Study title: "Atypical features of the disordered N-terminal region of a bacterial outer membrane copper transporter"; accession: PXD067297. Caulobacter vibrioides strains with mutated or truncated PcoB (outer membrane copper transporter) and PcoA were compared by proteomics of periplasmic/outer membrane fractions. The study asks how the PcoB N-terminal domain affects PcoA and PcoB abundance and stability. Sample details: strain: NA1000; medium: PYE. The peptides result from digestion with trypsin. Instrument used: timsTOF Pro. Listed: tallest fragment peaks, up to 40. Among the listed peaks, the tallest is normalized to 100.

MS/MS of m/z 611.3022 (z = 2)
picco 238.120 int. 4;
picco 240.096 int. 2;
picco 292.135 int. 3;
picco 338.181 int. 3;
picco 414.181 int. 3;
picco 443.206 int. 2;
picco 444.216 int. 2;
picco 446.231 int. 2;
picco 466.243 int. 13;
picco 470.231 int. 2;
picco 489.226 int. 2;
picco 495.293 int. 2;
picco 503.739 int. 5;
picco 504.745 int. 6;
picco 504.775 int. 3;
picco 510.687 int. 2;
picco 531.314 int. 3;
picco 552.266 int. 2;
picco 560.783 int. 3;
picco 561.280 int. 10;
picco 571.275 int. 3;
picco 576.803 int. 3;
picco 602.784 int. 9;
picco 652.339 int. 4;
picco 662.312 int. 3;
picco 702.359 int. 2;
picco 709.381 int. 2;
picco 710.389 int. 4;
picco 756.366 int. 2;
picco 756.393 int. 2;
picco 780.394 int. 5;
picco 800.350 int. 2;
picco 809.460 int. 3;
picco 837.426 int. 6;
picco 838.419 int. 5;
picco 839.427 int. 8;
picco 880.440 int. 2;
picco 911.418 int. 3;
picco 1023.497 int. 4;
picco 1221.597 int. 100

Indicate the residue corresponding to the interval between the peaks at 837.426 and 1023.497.
Between the peaks lies a gap of 186.071, matching tryptophan (W), for which the residue mass is 186.079.

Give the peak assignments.
338.18: y2 +YR, 466.24: y4 +GA, 652.34: y6 +SV, 780.39: y7 +Q, 837.43: y8 +G, 1023.50: y9 +W, 560.78: y10²⁺ +P, 756.37: b7, 503.74: y9-NH3²⁺, 552.27: b5-H2O, 602.78: parent-NH3²⁺, 1221.60: parent

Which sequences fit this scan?
TPWGQSVGAYR, confident

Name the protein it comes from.
TonB-dependent receptor (CCNA_01047, A0A0H3C715), residues 817 to 827.

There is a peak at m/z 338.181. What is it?
The peak at m/z 338.181 is the ion y2, which here means the last 2 residues (YR), charge 1+.